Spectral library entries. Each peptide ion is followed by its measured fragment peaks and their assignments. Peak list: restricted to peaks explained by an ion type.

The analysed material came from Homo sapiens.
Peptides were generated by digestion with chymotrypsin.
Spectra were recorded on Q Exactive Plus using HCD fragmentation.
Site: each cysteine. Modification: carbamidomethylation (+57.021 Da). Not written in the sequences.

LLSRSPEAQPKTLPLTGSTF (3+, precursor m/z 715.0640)
101.0710 6% <imm Q>
102.0552 30% <imm E>
120.0808 32% <imm F>
166.0860 37% <y1>
199.1802 12% <a2>
227.1754 7% <b2>
249.1232 20% <y2-H2O>
267.1333 50% <y2>
294.1807 9% <int TLP-H2O>
312.1917 6% <int TLP>
329.1447 6% <int EAQ>
440.2850 8% <int PKTL>
470.3069 6% <b4>
491.7682 10% <b9++>
557.3434 8% <b5>
650.4245 15% <int PKTLPL>
654.8669 10% <b12++>
702.4041 11% <b13-H2O++>
711.4082 38% <b13++>
783.4347 18% <b7>
816.4761 33% <b15++>
854.4698 23% <b8>
895.5164 19% <b17++>
906.9816 7% <y17-NH3++>
930.0217 24% <b18-H2O++>
954.5358 7% <a9>
982.5289 100% <b9>
Posterior probability: 0.99

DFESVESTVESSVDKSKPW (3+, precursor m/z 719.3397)
102.0553 5% <imm E>
120.0810 14% <imm F>
159.1127 5% <int SV-CO>
169.0972 2% <int SV-H2O>
171.0763 2% <int ST-H2O>
173.1284 2% <int TV-CO>
187.1079 5% <int SV>
189.0873 2% <int ST>
199.0713 5% <int ES-H2O>
201.1234 3% <int TV>
205.0972 3% <y1>
216.1344 1% <int KS>
217.0815 4% <int ES>
229.1184 4% <int VE>
235.1077 100% <a2>
244.1287 2% <int DK>
245.0931 3% <b2-H2O>
249.1235 2% <int FE-CO>
263.1025 36% <b2>
277.1183 4% <int FE>
298.1398 5% <int ESV-H2O>
300.1187 4% <int EST-H2O>
302.1498 64% <y2>
316.1504 4% <int ESV>
318.1282 2% <int EST>
344.2299 2% <int KSK>
364.1503 2% <a3>
374.1346 2% <b3-H2O>
392.1453 10% <b3>
417.1981 3% <int VEST>
430.2431 4% <y3>
445.1957 2% <int ESVE>
459.2578 2% <int DKSK>
461.1666 11% <b4-H2O>
479.1772 5% <b4>
517.2714 6% <y4>
560.2338 3% <b5-H2O>
581.7906 3% <y10++>
631.3248 4% <y11++>
645.3693 6% <y5>
681.8499 4% <y12++>
725.3644 10% <y13++>
760.3989 4% <y6>
780.8817 6% <y14-H2O++>
789.8859 14% <y14++>
839.4205 6% <y15++>
859.4719 2% <y7>
873.9305 1% <y16-H2O++>
882.9358 11% <y16++>
938.4509 3% <y17-H2O++>
946.5002 4% <y8>
947.4620 7% <y17++>
1033.5303 8% <y9>
1144.5574 2% <y10-H2O>
1162.5743 10% <y10>
1261.6429 4% <y11>
1362.6932 2% <y12>
1449.7202 2% <y13>
Posterior probability: 0.99

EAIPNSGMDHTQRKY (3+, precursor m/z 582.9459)
102.0553 8% <a1>
110.0714 23% <imm H>
136.0755 11% <imm Y>
173.0918 17% <a2>
182.0809 11% <y1>
183.0768 9% <b2-H2O>
201.0868 44% <b2>
416.7253 4% <y6++>
478.5567 35% <y12+++>
568.2747 6% <y9++>
577.2998 6% <y4-NH3>
594.3315 5% <y4>
602.2225 7% <int PNSGMD>
611.7853 15% <y10++>
660.2947 10% <y11-NH3++>
668.8063 25% <y11++>
678.3540 4% <y5-NH3>
695.3773 6% <y5>
708.3221 10% <y12-H2O++>
708.8248 18% <y12-NH3++>
717.3322 100% <y12++>
773.8720 6% <y13++>
832.4391 15% <y6>
Posterior probability: 0.99

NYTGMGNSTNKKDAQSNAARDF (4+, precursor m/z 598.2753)
104.0531 24% <imm M>
120.0810 6% <imm F>
131.0811 5% <int TG-CO>
136.0756 75% <imm Y>
159.0764 11% <int TG>
161.0742 9% <int GM-CO>
166.0862 4% <y1>
189.0691 7% <int GM>
250.1183 100% <a2>
261.0866 13% <b2-NH3>
278.1133 26% <b2>
379.1610 5% <b3>
437.2135 5% <y3>
508.2518 20% <y4>
579.2879 22% <y5>
608.6256 18% <y17+++>
611.7924 7% <y11++>
652.3069 11% <y18+++>
652.6401 16% <y18+++ isotope>
671.3093 37% <y19+++>
675.8396 4% <y12++>
693.3232 20% <y6>
704.9946 50% <y20+++>
724.3448 4% <y13-NH3++>
732.8558 7% <y13++>
780.3622 39% <y7>
783.3875 11% <y14++>
826.9028 12% <y15++>
875.4030 4% <y16-NH3++>
883.9211 8% <y16++>
903.9231 10% <y17-NH3++>
908.4189 9% <y8>
912.4335 33% <y17++>
969.4426 4% <y18-NH3++>
977.9558 6% <y18++>
979.4598 13% <y9>
1006.4673 5% <y19++>
1094.4872 11% <y10>
1222.5820 6% <y11>
Posterior probability: 0.99

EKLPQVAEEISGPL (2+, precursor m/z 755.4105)
101.0712 2% <imm Q>
102.0551 3% <a1>
127.0865 9% <int GP-CO>
132.1016 2% <y1>
155.0812 16% <int GP>
173.1280 2% <int IS-CO>
183.1122 2% <int IS-H2O>
201.0868 2% <int AE>
201.1232 3% <int IS>
211.1434 2% <y2-H2O>
226.1183 6% <int PQ>
229.1543 100% <y2>
240.1340 7% <b2-H2O>
242.1129 4% <int SGP>
258.1446 4% <b2>
268.1653 2% <y3-H2O>
286.1756 23% <y3>
325.1869 6% <int PQV>
330.1305 3% <int AEE>
353.2179 3% <b3-H2O>
355.1972 2% <y4-H2O>
371.2287 11% <b3>
373.2079 9% <y4>
396.2250 4% <int PQVA>
429.1982 2% <int VAEE>
438.2691 1% <int LPQV>
486.2926 3% <y5>
525.2654 4% <int PQVAE>
579.3121 1% <b5-NH3>
596.3394 2% <b5>
654.3083 8% <int PQVAEE>
677.3984 5% <b6-H2O>
695.4052 8% <b6>
748.4338 2% <b7-H2O>
766.4507 3% <b7>
815.4126 1% <y8>
895.4849 3% <b8>
1024.5336 7% <b9>
1119.6060 3% <b10-H2O>
1120.5846 1% <b10-NH3>
1137.6110 7% <b10>
1139.5956 3% <y11>
1206.6340 3% <b11-H2O>
1207.6210 2% <b11-NH3>
1224.6453 4% <b11>
1263.6592 5% <b12-H2O>
Posterior probability: 0.99